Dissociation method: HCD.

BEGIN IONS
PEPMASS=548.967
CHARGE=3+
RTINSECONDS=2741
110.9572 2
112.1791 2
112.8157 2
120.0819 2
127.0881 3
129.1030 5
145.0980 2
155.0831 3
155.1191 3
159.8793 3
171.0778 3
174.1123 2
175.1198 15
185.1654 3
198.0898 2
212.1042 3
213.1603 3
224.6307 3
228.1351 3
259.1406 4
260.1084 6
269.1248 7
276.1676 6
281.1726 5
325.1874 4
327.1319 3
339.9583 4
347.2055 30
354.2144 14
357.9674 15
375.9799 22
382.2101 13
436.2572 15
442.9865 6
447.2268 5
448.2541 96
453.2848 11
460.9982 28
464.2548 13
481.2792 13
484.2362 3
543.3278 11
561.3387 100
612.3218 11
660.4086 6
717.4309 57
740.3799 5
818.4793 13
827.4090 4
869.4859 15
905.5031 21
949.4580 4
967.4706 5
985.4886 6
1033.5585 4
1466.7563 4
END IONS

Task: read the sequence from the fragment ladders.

Precursor m/z 548.967 at 3+ works out to 1643.879 Da neutral mass.

Take water plus a proton (19.018) as the start and read the y series from the C-terminus:
y1 175.1198: +156.1020 = R
y2 276.1676: +101.0478 = T
y3 347.2055: +71.0379 = A
y4 448.2541: +101.0486 = T
y5 561.3387: +113.0846 = L/I
y6 660.4086: +99.0699 = V
y7 717.4309: +57.0223 = G
y8 818.4793: +101.0484 = T
y9 905.5031: +87.0238 = S
y10 1033.5585: +128.0554 = Q
Subtract the last y ion from the whole peptide (MH+): 611.33 = residues left unassigned

Reading from the N-terminal end, the b series starts at a proton (1.007):
b2 155.0831: +154.0758 = perhaps G + P (order unknown)
b3 269.1248: +114.0417 = N
b4 382.2101: +113.0853 = L/I
b5 481.2792: +99.0691 = V
b6 612.3218: +131.0426 = M
b7 740.3799: +128.0581 = Q
b8 827.4090: +87.0291 = S
b10 985.4886: +158.0796 = perhaps A + S, or G + T (order unknown)

The steps fix (154.0758 Da)NLVMQSTGVLTATR, where a mass stands for residues that they leave open. L is written for L/I.

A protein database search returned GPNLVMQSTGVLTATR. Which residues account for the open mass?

Gap 154.0758 -> GP (154.074)
Calculated mass 1643.866 Da; observed 1643.879 Da.

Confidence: 0.99
Annotated peaks:
m/z 561.3387: y5
m/z 448.2541: y4
m/z 717.4309: y7
m/z 347.2055: y3
m/z 905.5031: y9
m/z 175.1198: y1
m/z 354.2144: a4
m/z 481.2792: b5
m/z 818.4793: y8
m/z 382.2101: b4
m/z 464.2548: b5-NH3
m/z 453.2848: a5
m/z 612.3218: b6
m/z 543.3278: y5-H2O
m/z 269.1248: b3
m/z 660.4086: y6
m/z 260.1084: int. MQ
m/z 276.1676: y2
m/z 985.4886: b10
m/z 281.1726: y5++
m/z 740.3799: b7
m/z 967.4706: b10-H2O
m/z 1033.5585: y10
m/z 259.1406: y2-NH3
m/z 325.1874: int. PNL
m/z 827.4090: b8
m/z 155.0831: b2
m/z 212.1042: int. PN
m/z 228.1351: int. NL
m/z 213.1603: int. LV
m/z 185.1654: int. LV-CO
m/z 224.6307: y4++
m/z 127.0881: a2